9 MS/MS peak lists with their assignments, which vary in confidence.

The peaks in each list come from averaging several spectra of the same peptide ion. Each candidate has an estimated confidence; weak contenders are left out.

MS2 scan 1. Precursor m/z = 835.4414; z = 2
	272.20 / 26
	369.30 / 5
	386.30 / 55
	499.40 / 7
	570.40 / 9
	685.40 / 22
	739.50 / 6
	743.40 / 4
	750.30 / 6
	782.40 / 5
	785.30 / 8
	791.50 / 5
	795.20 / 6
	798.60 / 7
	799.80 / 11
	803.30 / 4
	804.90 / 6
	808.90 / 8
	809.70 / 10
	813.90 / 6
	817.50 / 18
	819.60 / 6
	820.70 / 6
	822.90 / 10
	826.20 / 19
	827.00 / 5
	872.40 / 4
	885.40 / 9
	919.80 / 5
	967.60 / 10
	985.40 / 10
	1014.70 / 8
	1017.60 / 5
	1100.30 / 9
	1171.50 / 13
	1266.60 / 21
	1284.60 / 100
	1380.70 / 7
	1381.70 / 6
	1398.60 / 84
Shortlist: {"ALQETLESLDALNPR": "99%"}
Explained intensity: 78% | Order taken from the database: Q3-L6, P14-R15
Marked peaks:
272.20  y2
369.30  y3-NH3
386.30  y3
499.40  y4
570.40  y5
685.40  y6
743.40  y13^2
785.30  b7
798.60  y7
799.80  y14^2
826.20  precursor-H2O^2
872.40  b8
885.40  y8
967.60  b9-H2O
985.40  b9
1014.70  y9
1100.30  b10
1171.50  b11
1266.60  b12-H2O
1284.60  b12
1380.70  b13-H2O
1398.60  b13

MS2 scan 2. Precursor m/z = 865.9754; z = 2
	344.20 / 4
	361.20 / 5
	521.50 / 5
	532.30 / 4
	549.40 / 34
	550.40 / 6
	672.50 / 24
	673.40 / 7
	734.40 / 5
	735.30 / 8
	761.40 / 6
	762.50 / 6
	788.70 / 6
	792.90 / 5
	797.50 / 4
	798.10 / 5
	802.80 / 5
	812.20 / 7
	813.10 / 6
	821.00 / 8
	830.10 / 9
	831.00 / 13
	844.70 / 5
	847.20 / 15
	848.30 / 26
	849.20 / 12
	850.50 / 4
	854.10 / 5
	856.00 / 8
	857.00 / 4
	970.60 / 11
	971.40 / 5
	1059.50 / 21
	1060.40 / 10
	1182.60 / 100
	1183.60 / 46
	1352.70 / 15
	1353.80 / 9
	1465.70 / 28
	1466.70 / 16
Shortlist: {"HQLGIPDNALPETVVK": "99%"}
Explained intensity: 68% | Order taken from the database: G4-I5, P6-D7, N8-L10, P11-V15
Marked peaks:
361.20  b3-H2O
532.30  b5-NH3
549.40  b5
550.40  b5 M+1
672.50  y6
673.40  y6 M+1
761.40  b7
792.90  b15^2
797.50  y15^2
970.60  y9
971.40  y9 M+1
1059.50  b10
1060.40  b10 M+1
1182.60  y11
1183.60  y11 M+1
1352.70  y13
1353.80  y13 M+1
1465.70  y14
1466.70  y14 M+1

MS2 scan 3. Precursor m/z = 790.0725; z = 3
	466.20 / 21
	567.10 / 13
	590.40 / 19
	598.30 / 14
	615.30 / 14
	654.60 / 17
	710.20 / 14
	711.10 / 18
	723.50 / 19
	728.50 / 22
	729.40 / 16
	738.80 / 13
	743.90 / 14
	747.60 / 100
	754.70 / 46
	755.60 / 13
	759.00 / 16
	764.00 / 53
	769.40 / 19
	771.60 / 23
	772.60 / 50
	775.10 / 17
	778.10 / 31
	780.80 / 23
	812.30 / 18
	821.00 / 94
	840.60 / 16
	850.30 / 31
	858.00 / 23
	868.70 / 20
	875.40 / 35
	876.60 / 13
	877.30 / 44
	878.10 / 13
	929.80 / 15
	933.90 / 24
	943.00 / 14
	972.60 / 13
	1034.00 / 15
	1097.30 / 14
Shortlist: {"DSVSLILFPEGTNLVESTYQR": "90%"}
Explained intensity: 44% | Order taken from the database: D1-L5, E10-L14, V15-E16, S17-T18, Y19-R21
Marked peaks:
466.20  y3
615.30  b6
728.50  b7
743.90  b14^2
747.60  y13^2
821.00  y14^2
858.00  b16^2
875.40  b8
876.60  b8 M+1
877.30  y15^2
933.90  y16^2
943.00  b18-H2O^2
972.60  b9
1034.00  y18^2 or b19^2

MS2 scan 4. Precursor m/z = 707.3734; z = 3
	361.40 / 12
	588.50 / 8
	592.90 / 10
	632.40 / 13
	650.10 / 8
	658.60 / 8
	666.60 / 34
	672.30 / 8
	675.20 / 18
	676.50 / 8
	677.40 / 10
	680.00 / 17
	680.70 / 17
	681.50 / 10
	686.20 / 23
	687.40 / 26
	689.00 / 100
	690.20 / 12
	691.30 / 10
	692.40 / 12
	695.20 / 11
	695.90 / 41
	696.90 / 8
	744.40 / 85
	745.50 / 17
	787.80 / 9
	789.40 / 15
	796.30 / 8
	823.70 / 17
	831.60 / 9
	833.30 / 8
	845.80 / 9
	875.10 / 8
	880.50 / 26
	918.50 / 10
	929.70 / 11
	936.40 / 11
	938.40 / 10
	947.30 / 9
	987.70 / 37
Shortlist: {"ESNVVM(ox)IFVNNIGGGVLDVK": "90%"}
Explained intensity: 57% | Order taken from the database: E1-V5, M6-I7, V9-N11, G14-L17, D18-V19
Marked peaks:
592.90  y12^2
632.40  b11^2
666.60  y13^2
680.00  b12-H2O^2
687.40  y7
689.00  b12^2
744.40  y8
745.50  y8 M+1
789.40  b7
796.30  y15^2
880.50  b17^2
918.50  b8-H2O
936.40  b8
987.70  b19^2

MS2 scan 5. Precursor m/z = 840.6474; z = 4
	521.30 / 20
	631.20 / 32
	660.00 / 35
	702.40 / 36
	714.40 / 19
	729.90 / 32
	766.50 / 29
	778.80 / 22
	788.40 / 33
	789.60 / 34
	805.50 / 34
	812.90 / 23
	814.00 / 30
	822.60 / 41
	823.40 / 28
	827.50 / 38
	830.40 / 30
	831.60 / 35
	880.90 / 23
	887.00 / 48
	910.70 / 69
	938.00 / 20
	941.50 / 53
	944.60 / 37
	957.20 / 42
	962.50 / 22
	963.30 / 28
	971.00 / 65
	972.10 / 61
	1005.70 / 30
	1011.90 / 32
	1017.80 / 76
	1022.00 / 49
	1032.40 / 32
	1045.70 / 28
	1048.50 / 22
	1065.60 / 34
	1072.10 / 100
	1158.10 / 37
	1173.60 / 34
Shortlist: {"FTNSAGQTIQAQATGNTHNPFQSQQATGYYK": "90%"}
Explained intensity: 22% | Order taken from the database: F1-A5, G6-Q10, A11-H18, N19-F21, S23-Q24, T27-K31
Marked peaks:
521.30  b5
631.20  y5
702.40  y6
766.50  y13^2
830.40  y7
971.00  y17^2 or y27^3
1045.70  y9
1048.50  b10
1158.10  b22^2
1173.60  y10

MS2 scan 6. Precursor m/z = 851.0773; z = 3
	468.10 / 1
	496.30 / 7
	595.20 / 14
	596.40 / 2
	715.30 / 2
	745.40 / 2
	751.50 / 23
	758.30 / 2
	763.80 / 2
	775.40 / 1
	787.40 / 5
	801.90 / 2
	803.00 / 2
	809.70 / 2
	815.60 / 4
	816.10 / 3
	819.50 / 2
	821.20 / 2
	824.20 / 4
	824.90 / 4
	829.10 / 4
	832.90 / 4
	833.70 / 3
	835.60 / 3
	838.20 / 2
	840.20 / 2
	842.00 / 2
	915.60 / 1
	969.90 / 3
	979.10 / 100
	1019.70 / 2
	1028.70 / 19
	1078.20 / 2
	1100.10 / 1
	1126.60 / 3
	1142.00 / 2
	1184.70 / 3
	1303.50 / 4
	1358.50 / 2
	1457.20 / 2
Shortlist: {"C(pyrocam)GVPVVPGTPGPVEHYEEAEAFVK": "90%"}
Explained intensity: 71% | Order taken from the database: C1-V3, P7-Y16, E17-K24
Marked peaks:
496.30  b5
595.20  b6
751.50  y21^3
815.60  b16^2
969.90  y18-H2O^2
979.10  y18^2
1019.70  y19-H2O^2
1028.70  y19^2
1078.20  y20^2
1126.60  y21^2

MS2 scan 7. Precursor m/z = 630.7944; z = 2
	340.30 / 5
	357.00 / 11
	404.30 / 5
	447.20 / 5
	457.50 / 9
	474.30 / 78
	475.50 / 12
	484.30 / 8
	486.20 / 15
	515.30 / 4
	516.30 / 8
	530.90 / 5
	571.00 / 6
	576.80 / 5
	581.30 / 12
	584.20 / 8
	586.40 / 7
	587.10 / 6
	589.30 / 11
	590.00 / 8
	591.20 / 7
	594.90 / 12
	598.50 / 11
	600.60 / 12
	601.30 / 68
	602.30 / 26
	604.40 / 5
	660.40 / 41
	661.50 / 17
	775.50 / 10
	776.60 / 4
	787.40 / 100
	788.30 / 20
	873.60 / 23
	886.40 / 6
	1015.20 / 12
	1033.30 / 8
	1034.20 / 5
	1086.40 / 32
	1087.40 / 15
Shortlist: {"AREEDADALDR": "99%"}
Explained intensity: 73% | Order taken from the database: A1-R2, A8-D10
Marked peaks:
340.30  b3-NH3
357.00  b3
474.30  y4
486.20  b4
584.20  b5-NH3
586.40  y10-H2O^2
589.30  y5
601.30  b5
602.30  b5 M+1
660.40  y6
661.50  y6 M+1
775.50  y7
776.60  y7 M+1
787.40  b7
788.30  b7 M+1
886.40  y8-H2O
1033.30  y9
1034.20  y9 M+1
1086.40  b10
1087.40  b10 M+1

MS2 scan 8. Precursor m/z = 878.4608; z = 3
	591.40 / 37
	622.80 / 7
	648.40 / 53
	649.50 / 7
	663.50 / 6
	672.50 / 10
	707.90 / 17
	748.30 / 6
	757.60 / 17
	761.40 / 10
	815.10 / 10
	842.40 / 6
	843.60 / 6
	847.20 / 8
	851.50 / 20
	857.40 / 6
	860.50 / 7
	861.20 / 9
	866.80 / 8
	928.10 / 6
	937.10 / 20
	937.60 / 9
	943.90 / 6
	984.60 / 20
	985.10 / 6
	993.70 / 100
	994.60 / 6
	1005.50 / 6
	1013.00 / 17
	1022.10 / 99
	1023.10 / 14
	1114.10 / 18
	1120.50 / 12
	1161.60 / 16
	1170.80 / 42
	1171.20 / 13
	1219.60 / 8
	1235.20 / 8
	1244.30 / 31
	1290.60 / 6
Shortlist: {"AAM(ox)RPLGVAM(ox)TLVAVDDEIGPSLFK": "90%"}
Explained intensity: 82% | Order taken from the database: A1-L12, D17-E18, P21-S22
Marked peaks:
591.40  y5
622.80  b12^2
648.40  y6
649.50  y6 M+1
663.50  b13-H2O^2
672.50  b13^2
707.90  b14^2
757.60  b15^2
761.40  y7
815.10  b16^2
928.10  b18-H2O^2
937.10  b18^2
984.60  b19-H2O^2
993.70  b19^2
1005.50  y9
1013.00  b20-H2O^2
1022.10  b20^2
1114.10  b22^2
1120.50  y10
1161.60  b23-H2O^2
1170.80  b23^2
1219.60  y11
1235.20  b24-H2O^2
1244.30  b24^2
1290.60  y12

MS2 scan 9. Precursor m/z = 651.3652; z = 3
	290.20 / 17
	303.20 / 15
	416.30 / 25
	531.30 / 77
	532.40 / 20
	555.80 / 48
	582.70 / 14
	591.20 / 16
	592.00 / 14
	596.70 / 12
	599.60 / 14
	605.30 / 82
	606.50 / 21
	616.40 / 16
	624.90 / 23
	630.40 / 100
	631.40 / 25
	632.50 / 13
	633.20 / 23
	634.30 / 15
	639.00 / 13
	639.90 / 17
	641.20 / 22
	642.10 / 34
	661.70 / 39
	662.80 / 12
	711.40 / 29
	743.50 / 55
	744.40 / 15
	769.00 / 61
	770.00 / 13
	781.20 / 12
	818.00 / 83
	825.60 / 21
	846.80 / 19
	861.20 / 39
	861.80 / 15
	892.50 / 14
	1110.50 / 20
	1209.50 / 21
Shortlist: {"GSIALIGSGPGSPDLLTVAAR": "60%"}
Marked peaks:
416.30  y4
605.30  b14^2
630.40  y6
631.40  y6 M+1
661.70  b15^2
743.50  y7
744.40  y7 M+1
769.00  b17^2
892.50  b11-H2O
1209.50  b14

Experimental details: Source organism: Schizosaccharomyces pombe. Note that fragmentation was by CID. Low-resolution MS/MS; allow 0.5 m/z on fragment masses.